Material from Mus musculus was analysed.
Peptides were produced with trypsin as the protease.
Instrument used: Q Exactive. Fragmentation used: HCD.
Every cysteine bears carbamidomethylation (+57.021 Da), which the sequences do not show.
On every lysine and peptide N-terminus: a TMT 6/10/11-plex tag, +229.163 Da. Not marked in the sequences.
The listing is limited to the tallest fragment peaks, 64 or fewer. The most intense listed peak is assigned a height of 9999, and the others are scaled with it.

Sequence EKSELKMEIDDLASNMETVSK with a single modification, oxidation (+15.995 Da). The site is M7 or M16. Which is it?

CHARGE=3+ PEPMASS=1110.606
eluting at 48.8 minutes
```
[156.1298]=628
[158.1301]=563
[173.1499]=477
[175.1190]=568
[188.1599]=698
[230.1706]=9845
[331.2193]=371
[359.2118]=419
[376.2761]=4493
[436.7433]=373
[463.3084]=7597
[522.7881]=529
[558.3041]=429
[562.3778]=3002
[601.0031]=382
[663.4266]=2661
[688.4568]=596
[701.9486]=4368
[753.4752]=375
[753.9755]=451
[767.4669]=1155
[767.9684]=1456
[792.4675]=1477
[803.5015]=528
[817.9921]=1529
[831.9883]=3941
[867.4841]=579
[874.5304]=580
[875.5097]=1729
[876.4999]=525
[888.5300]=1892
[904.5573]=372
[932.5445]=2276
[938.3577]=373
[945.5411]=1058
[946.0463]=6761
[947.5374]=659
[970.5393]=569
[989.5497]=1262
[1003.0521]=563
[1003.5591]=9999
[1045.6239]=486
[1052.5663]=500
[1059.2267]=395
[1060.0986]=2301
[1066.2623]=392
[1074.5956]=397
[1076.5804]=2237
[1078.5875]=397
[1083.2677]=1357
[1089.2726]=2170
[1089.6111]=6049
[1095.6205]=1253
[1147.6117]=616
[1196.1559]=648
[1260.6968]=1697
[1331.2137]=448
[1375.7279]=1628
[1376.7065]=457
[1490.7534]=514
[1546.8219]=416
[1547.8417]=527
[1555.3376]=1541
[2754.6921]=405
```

M16 is the modified position, so the peptide reads EKSELKMEIDDLASNM(+15.99)ETVSK. Compatible with b8++ at 831.9883, b10++ at 946.0463 and b11++ at 1003.5591: M16. Not compatible: M7.

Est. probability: 99%
Peak labels:
- whole tag, 230.1706
- a1, 331.2193
- b1, 359.2118
- y1, 376.2761
- y2, 463.3084
- y3, 562.3778
- y4, 663.4266
- b6++, 701.9486
- b7++, 767.4669
- b7++ isotope, 767.9684
- y5, 792.4675
- b3, 803.5015
- b8++, 831.9883
- y6-CH4SO, 875.5097
- b9++, 888.5300
- b4, 932.5445
- b10++, 946.0463
- y7-CH4SO, 989.5497
- b11++, 1003.5591
- b5, 1045.6239
- b12++, 1060.0986
- y8-CH4SO, 1076.5804
- parent-CH4SO+++, 1089.2726
- parent-CH4SO+++ isotope, 1089.6111
- b13++, 1095.6205
- y9-CH4SO, 1147.6117
- b15++, 1196.1559
- y10-CH4SO, 1260.6968
- y11-CH4SO, 1375.7279
- y12-CH4SO, 1490.7534